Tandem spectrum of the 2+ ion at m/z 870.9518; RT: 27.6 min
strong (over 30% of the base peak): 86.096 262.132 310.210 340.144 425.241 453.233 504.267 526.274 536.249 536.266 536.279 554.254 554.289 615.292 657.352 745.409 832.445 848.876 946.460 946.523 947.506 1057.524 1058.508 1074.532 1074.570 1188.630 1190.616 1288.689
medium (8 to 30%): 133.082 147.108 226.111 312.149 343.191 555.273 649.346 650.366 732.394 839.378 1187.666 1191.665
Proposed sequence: (pyro)-QDLLTLQNSLQELDK
Conf.: secure
Theoretical neutral mass: 1739.8941 Da | Error: -2.9 ppm | Intensity explained: 56% | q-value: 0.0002 | Neutral mass: 1739.889 Da | Stretches of unproven order: Q1-L3, L10-Q11, E12-L13
Fragment ions: L/I immonium = 86.096, y1 = 147.108, y2 = 262.132, a3 = 312.149, b3 = 340.144, int(TLQ) = 343.191, a4 = 425.241, b4 = 453.233, y4 = 504.267, b5-H2O = 536.266, b5 = 554.289, y5-NH3 = 615.292, b6-H2O = 649.346, y6 = 745.409, y7 = 832.445, y8 = 946.460, y9-NH3 = 1057.524, y9 = 1074.532, y10 = 1187.666, y11 = 1288.689

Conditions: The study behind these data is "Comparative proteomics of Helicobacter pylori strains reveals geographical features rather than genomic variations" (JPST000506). Conditions of this sample: organism: Helicobacter pylori. Proteins were digested with trypsin.